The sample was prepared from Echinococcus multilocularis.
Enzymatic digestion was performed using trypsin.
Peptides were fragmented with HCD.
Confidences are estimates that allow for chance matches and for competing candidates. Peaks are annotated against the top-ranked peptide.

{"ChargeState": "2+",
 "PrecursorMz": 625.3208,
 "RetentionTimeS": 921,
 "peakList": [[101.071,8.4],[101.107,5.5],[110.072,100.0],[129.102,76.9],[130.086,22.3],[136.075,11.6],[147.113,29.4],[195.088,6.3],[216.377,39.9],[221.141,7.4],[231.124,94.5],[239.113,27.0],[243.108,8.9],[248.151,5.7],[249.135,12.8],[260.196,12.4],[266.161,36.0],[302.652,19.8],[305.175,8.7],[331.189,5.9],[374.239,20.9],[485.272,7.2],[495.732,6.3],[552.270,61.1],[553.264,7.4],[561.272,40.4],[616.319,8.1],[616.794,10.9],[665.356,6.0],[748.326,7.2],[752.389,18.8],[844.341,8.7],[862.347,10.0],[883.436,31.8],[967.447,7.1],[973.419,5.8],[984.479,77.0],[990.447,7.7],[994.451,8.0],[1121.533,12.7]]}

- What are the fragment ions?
  immonium Q = 101.071; a1 = 101.107; immonium H = 110.072; y1-H2O = 129.102; y1-NH3 = 130.086; immonium Y = 136.075; y1 = 147.113; internal HT = 239.113; internal QN = 243.108; b2-H2O = 248.151; b2-NH3 = 249.135; y2 = 260.196; b2 = 266.161; y3 = 374.239; y4-NH3 = 485.272; b8^2 = 495.732; b9^2 = 552.270; y9^2 = 561.272; prec-H2O^2 = 616.319; y5 = 665.356; y6 = 752.389; y7 = 883.436; y8-NH3 = 967.447; b8-NH3 = 973.419; y8 = 984.479; b8 = 990.447; y9 = 1121.533

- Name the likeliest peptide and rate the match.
  KHTMSYQNLK, probability 99%

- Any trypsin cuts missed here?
  missed=1; after K1.

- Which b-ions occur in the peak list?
  b2, b8 and b9.

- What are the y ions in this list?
  y1, y2, y3, y5, y6, y7, y8 and y9.